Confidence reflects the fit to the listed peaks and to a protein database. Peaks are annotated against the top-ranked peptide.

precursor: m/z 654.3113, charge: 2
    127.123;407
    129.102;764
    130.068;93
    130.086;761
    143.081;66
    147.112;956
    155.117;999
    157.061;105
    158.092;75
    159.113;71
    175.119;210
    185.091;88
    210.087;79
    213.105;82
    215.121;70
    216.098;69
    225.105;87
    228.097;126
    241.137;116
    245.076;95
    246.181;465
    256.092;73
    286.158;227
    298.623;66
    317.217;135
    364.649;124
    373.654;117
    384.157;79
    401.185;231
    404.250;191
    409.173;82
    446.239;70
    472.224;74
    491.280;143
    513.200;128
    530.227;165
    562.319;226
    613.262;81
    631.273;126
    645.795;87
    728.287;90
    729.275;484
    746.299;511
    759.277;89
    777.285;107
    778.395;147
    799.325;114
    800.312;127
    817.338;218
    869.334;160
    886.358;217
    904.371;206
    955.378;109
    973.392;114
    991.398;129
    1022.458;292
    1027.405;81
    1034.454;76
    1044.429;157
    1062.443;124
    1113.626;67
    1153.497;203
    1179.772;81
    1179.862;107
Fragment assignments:
m/z 127.123: a1
m/z 129.102: y1-H2O
m/z 130.086: y1-NH3
m/z 147.112: y1
m/z 155.117: b1
m/z 245.076: internal DE
m/z 246.181: y2
m/z 286.158: b2
m/z 317.217: y3
m/z 364.649: b6-H2O^2
m/z 373.654: b6^2
m/z 384.157: b3-NH3
m/z 401.185: b3
m/z 404.250: y4
m/z 409.173: b7^2
m/z 491.280: y5
m/z 513.200: b4-NH3
m/z 530.227: b4
m/z 562.319: y6
m/z 613.262: b5-H2O
m/z 631.273: b5
m/z 645.795: p-NH3^2
m/z 728.287: b6-H2O
m/z 729.275: b6-NH3
m/z 746.299: b6
m/z 778.395: y8
m/z 799.325: b7-H2O
m/z 800.312: b7-NH3
m/z 817.338: b7
m/z 886.358: b8-H2O
m/z 904.371: b8
m/z 973.392: b9-H2O
m/z 991.398: b9
m/z 1022.458: y10
m/z 1044.429: b10-H2O
m/z 1062.443: b10
m/z 1153.497: y11
Suggested sequence: (+26.02)-KMDETDASSAVK
P(correct): 0.90
PTMs: an acetaldehyde adduct on the N-terminus
Theoretical neutral mass: 1306.6075 Da
Precursor mass error: +0.4 ppm
Share of listed intensity explained: 80%
Backbone bonds with an ion: 11 of 11
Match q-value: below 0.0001
Protein: TAR DNA-binding protein 43 (TARDBP, Q13148)
Position in protein: 84-95
Species: Homo sapiens
Measured neutral mass: 1306.608 Da
Order not fixed by the main ion series: none

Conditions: Sample organism: Homo sapiens. Sample conditions: strain: OCI-AML5; material: cells. Digestion enzyme: trypsin. Fragmentation by HCD; spectra measured on Q Exactive HF.